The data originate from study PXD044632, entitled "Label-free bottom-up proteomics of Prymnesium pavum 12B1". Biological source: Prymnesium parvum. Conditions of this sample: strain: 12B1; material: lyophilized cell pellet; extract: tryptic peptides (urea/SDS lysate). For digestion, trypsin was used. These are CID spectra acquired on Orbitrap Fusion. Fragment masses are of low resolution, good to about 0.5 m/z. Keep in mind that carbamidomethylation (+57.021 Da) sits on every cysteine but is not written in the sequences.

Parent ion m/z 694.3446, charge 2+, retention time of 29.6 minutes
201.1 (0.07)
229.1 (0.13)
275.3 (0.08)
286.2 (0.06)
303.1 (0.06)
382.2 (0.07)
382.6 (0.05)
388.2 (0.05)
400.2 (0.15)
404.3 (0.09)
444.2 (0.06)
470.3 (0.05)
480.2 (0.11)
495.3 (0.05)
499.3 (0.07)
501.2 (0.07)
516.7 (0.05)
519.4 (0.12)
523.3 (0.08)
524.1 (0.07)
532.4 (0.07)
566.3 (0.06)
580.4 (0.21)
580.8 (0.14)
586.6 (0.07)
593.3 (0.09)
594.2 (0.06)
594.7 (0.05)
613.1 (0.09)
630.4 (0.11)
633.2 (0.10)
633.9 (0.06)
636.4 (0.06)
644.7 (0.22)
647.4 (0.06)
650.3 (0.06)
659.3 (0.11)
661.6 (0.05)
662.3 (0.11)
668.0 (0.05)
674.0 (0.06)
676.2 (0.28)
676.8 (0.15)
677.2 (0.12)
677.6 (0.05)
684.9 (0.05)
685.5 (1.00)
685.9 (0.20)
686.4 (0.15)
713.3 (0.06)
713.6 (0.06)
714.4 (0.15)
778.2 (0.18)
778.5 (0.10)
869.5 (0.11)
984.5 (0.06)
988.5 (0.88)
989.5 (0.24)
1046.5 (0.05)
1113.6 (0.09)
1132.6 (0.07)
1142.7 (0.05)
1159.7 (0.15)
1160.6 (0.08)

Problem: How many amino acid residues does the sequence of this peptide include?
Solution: 12 residues in total.

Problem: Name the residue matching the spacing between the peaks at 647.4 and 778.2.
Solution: The match is methionine (M): gap 130.8, residue mass 131.0.

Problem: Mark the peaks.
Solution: y2 +KK at 275.3; y3 +E at 404.3; y4 +D at 519.4; y5 +Q at 647.4; y6 +M at 778.2; y8 +PI at 988.5; y10 +GN at 1159.7; y10^2 at 580.4; b2 +VE at 229.1; b3 +G at 286.2; b4 +N at 400.2; b8 at 869.5; b9 +D at 984.5; b10 +E at 1113.6; y5-NH3 at 630.4; y10-NH3 at 1142.7; b4-H2O at 382.2; b5-NH3 at 480.2; b6-NH3 at 593.3; a2 at 201.1; parent-H2O^2 at 685.5; y8+i at 989.5; y10+i at 1160.6

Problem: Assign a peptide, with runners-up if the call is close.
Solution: VEGNPIMQDEKK (confident, 99%)

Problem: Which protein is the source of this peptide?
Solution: inorganic diphosphatase (AB1Y20_007923, A0AB34IS95), residues 98 to 109.

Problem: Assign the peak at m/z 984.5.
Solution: The signal at m/z 984.5 is annotated b9: the first 9 residues (VEGNPIMQD), charge 1+.